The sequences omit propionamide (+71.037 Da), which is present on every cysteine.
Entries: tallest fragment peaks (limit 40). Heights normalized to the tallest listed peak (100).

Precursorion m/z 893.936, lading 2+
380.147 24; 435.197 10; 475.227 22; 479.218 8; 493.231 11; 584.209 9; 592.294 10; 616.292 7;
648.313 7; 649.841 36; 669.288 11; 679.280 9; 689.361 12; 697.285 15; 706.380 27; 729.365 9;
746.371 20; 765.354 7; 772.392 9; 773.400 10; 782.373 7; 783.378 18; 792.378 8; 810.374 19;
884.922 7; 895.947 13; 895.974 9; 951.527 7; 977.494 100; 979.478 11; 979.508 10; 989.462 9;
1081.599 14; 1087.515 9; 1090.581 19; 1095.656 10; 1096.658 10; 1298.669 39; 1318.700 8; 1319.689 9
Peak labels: 977.494 y(8)+, 1090.581 y(9)+ +L, 1318.700 y(11)+ +DL, 584.209 b(5)+, 697.285 b(6)+ +L, 810.374 b(7)+ +L, 679.280 b(6)-H2O+, 746.371 b(7)-CH4SO+, 782.373 a(7)+, 884.922 p-H2O++, 479.218 internal SYDL
Best match: AM[Oxidation]SYDLLPIENDVYK [highly likely]
Mods: oxidation on M2
Elemental formula: C80H123N17O27S
Calculated monoisotopic mass: 1785.8495 Da
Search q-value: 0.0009
Source protein: Syntaxin-binding protein 1 (STXBP1, P61764)
Neutral mass: 1785.857 Da
Order taken from the database: A1-Y4, P8-K15

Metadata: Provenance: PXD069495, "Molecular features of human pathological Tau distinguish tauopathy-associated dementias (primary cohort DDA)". This one is from Homo sapiens. Experimental condition: material: cerebral cortex; clinical group: chronic traumatic encephalopathy; extract: sarkosyl-insoluble fraction. The digest was prepared with trypsin. What were the spectra measured on? timsTOF Pro.